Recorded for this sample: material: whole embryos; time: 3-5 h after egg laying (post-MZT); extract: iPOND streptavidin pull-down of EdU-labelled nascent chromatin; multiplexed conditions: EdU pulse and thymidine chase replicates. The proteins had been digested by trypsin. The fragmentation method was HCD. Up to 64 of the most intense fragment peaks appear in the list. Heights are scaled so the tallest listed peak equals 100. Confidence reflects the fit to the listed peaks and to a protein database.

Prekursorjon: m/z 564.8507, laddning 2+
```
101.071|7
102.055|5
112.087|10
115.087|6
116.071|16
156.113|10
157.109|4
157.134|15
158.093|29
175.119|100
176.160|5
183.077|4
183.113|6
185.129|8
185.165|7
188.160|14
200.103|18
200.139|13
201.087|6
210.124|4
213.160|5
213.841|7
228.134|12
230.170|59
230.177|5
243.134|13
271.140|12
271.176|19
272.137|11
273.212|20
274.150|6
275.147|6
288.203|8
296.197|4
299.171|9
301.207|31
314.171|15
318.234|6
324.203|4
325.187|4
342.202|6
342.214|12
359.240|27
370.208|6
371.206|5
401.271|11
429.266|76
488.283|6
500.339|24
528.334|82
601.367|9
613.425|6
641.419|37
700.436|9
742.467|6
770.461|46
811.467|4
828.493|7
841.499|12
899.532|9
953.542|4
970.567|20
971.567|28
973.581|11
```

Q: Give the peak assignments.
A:
175.119 y1
288.203 y2
359.240 y3
488.283 y4
601.367 y5
700.436 y6
828.493 y7
301.207 b1
429.266 b2
528.334 b3
641.419 b4
770.461 b5
841.499 b6
157.109 y1-H2O
158.093 y1-NH3
271.176 y2-NH3
342.214 y3-NH3
811.467 y7-NH3
273.212 a1
401.271 a2
500.339 a3
613.425 a4
742.467 a5
157.134 internal AL-CO
183.077 internal EA-H2O
185.129 internal AL
185.165 internal VI-CO
200.139 internal QV-CO
201.087 internal EA
213.160 internal VI
228.134 internal QV
243.134 internal IE
314.171 internal IEA
342.202 internal VIE
101.071 immonium Q
102.055 immonium E
112.087 immonium R-NH3
230.170 intact tag

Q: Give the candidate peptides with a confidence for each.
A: [+229.1629]-AQVIEALR
Estimated probability: 99%

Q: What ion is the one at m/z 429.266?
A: The signal at m/z 429.266 corresponds to b2, namely the first 2 residues (AQ), charge 1+.